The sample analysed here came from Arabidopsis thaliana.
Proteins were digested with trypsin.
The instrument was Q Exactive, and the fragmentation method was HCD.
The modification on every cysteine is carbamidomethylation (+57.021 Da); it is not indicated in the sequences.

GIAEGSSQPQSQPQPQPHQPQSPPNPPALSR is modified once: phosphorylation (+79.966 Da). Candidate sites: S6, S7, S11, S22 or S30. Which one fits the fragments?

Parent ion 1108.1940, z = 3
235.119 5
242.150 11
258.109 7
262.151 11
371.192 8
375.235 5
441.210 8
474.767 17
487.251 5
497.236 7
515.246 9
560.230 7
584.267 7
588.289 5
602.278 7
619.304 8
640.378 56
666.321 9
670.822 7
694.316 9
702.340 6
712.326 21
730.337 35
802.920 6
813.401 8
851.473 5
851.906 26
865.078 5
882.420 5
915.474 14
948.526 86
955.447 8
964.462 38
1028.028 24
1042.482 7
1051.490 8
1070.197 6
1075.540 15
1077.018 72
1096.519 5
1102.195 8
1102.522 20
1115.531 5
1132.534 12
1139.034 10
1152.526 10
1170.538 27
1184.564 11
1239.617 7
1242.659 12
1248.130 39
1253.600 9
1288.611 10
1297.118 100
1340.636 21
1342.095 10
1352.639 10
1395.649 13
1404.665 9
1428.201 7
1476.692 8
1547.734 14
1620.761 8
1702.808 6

Fits S22, not S30: y9 2+ at 474.767, y6 at 640.378 and y9 at 948.526. The ions y17 2+ at 964.462, y19 2+ at 1077.018 and b12 at 1170.538 fit S22 and not S11. A modification at S22 accounts for y17 2+ at 964.462, y19 2+ at 1077.018 and y23 2+ at 1297.118, whereas one at S7 does not. Modified at S22: GIAEGSSQPQSQPQPQPHQPQS(ph)PPNPPALSR.

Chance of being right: 99%
Matched peaks: y2 +SR 262.151, y3 +L 375.235, y6 +PPA 640.378, y8 +PN 851.473, y9 +P 948.526, y9 2+ 474.767, y10 +S(ph) 1115.531, y12 +PQ 1340.636, y12 2+ 670.822, y15 +PHQ 1702.808, y15 2+ 851.906, y17 2+ +PQ 964.462, y19 2+ +PQ 1077.018, y21 2+ +SQ 1184.564, y23 2+ +PQ 1297.118, y25 2+ +SQ 1404.665, y27 2+ +GS 1476.692, y29 3+ +AE 1051.490, b3 +GIA 242.150, b4 +E 371.192, b6 +GS 515.246, b7 +S 602.278, b8 +Q 730.337, b10 +PQ 955.447, b11 +S 1042.482, b12 +Q 1170.538, b14 +PQ 1395.649, b16 +PQ 1620.761, b25 2+ 1342.095, y12-H3PO4 1242.659, y15-H3PO4 2+ 802.920, y17-H3PO4 2+ 915.474, y19-H3PO4 2+ 1028.028, y20-NH3 2+ 1132.534, y23-H3PO4 2+ 1248.130, y23-NH3 2+ 1288.611, y24-NH3 2+ 1352.639, b6-H2O 497.236, b7-H2O 584.267, b8-H2O 712.326, b12-H2O 1152.526, b22-H3PO4 2+ 1139.034, a6 487.251, a8 702.340, p-H3PO4 3+ 1075.540, p-H2O 3+ 1102.195, p-NH3 3+ 1102.522, internal-PH 235.119, internal-AEG 258.109, internal-SQPQ 441.210, internal-PQPHQ 588.289, internal-PQSQPQ 666.321